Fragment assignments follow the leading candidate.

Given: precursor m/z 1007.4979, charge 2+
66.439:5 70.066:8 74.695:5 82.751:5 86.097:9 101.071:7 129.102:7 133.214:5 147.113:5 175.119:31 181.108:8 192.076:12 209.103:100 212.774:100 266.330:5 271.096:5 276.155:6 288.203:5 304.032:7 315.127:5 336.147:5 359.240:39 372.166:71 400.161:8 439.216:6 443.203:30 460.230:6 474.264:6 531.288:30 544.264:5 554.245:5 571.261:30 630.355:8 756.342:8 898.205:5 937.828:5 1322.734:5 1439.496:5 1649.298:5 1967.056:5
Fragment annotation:
ion	m/z
y1	175.119
y2	288.203
y3	359.240
y4	474.264
y5	531.288
y6	630.355
b2	209.103
b3	372.166
b4	443.203
b5	571.261
b7	756.342
a2	181.108
immonium L/I	86.097
immonium Q	101.071
Putative peptide: AHYAQGQQLWNSVGDALR
ID confidence: very high
Elemental formula: C88H132N28O27 | Matched intensity: 61% | Bond coverage: 11 of 17 | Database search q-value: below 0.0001 | Species: Cryptococcus neoformans | Neutral mass: 2012.981 Da

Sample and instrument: The sample material stems from Cryptococcus neoformans VNI. Conditions of this sample: strain: clinical isolate 2807 (VNI); material: cytoplasmic protein extract of yeast cells; medium: minimal medium. The digestion used trypsin. Measured on Q Exactive HF.